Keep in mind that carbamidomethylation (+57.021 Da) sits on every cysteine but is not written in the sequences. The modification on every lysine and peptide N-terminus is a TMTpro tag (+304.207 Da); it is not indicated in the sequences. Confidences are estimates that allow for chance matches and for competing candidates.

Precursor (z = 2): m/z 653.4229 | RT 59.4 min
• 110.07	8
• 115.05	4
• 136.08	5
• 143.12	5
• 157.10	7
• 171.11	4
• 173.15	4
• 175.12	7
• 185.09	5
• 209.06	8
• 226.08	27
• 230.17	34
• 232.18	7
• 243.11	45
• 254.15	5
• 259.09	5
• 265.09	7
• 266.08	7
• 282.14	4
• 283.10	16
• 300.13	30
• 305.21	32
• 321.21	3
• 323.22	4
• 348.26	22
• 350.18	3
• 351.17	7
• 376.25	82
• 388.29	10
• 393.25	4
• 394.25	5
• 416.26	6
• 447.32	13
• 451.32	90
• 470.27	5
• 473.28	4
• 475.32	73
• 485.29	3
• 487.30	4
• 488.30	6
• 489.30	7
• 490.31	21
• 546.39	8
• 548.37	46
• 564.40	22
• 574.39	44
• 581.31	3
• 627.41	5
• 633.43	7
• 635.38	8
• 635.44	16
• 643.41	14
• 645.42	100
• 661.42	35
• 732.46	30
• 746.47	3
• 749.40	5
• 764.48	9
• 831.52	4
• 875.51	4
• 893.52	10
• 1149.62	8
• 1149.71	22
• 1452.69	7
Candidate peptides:
* AVVSPPK (99%)
Formula: C48[13C]14H106N10[15N]4O15
Calculated mass: 1304.8313 Da
Bond coverage: 6 of 6
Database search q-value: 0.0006
From protein: E3 SUMO-protein ligase RanBP2 (Ranbp2, Q9ERU9)
Protein's organism: Mus musculus
Observed mass: 1304.831 Da
Ions assigned:
• 110.07	8 ?
• 115.05	4 ?
• 136.08	5 ?
• 143.12	5 ?
• 157.10	7 internal-SP-CO
• 171.11	4 ?
• 173.15	4 ?
• 175.12	7 ?
• 185.09	5 internal-SP
• 209.06	8 ?
• 226.08	27 ?
• 230.17	34 ?
• 232.18	7 ?
• 243.11	45 ?
• 254.15	5 ?
• 259.09	5 ?
• 265.09	7 ?
• 266.08	7 ?
• 282.14	4 internal-SPP
• 283.10	16 ?
• 300.13	30 ?
• 305.21	32 intact tag
• 321.21	3 ?
• 323.22	4 ?
• 348.26	22 a1
• 350.18	3 ?
• 351.17	7 ?
• 376.25	82 b1
• 388.29	10 ?
• 393.25	4 ?
• 394.25	5 ?
• 416.26	6 y5^2
• 447.32	13 a2
• 451.32	90 y1
• 470.27	5 ?
• 473.28	4 ?
• 475.32	73 b2
• 485.29	3 ?
• 487.30	4 ?
• 488.30	6 ?
• 489.30	7 ?
• 490.31	21 ?
• 546.39	8 a3
• 548.37	46 y2
• 564.40	22 ?
• 574.39	44 b3
• 581.31	3 ?
• 627.41	5 y3-H2O
• 633.43	7 a4
• 635.38	8 ?
• 635.44	16 ?
• 643.41	14 b4-H2O
• 645.42	100 y3
• 661.42	35 b4
• 732.46	30 y4
• 746.47	3 ?
• 749.40	5 ?
• 764.48	9 ?
• 831.52	4 y5
• 875.51	4 ?
• 893.52	10 ?
• 1149.62	8 ?
• 1149.71	22 ?
• 1452.69	7 ?

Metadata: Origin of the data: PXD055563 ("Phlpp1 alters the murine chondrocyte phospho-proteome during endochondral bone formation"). Sample source (organism): Mus musculus. Sample conditions: material: chondrocytes; extract: total protein (unenriched); fraction: 01. The protease used was trypsin. Source instrument: Orbitrap Fusion Lumos.